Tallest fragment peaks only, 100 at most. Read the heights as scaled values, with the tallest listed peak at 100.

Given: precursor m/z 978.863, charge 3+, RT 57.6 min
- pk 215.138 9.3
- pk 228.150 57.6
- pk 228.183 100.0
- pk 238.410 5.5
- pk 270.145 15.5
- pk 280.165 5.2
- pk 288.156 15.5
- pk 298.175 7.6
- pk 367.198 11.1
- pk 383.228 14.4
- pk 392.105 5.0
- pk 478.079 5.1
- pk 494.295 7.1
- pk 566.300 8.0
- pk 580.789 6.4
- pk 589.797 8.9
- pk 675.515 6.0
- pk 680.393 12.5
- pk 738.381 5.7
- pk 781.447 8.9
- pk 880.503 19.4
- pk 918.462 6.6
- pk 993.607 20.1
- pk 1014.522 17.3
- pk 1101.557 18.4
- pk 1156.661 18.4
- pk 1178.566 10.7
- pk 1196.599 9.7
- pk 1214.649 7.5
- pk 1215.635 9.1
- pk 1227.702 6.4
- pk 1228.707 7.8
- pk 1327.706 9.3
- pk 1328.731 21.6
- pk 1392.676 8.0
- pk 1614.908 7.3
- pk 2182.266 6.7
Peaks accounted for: 367.198 = y3, 680.393 = y6, 781.447 = y7, 880.503 = y8, 993.607 = y9, 1156.661 = y10, 1227.702 = y11, 1328.731 = y12, 566.300 = b5, 1196.599 = b12, 1178.566 = b12-H2O, 589.797 = b12-H2O²⁺, 738.381 = b15-H2O²⁺, 270.145 = int VTS-H2O, 280.165 = int PVT-H2O, 288.156 = int VTS, 298.175 = int PVT, 1228.707 = y11 M+1
Assignment: VIHSELQGGSTSPVTLTAYIVTSLLGYK
Confidence: 90%
Alternative assignments: none found
Molecular formula: C133H216N32O42 | Monoisotopic mass: 2933.5750 Da | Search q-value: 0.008 | Neutral mass: 2933.567 Da | Order not shown by the fragments: V1-E5, L6-S12, P13-L16, S23-L25, G26-K28

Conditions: Organism: Equus caballus. Sample details: material: seminal plasma. The protein sample was treated with trypsin for digestion. Tandem mass spectra were obtained on Q Exactive HF by means of HCD fragmentation.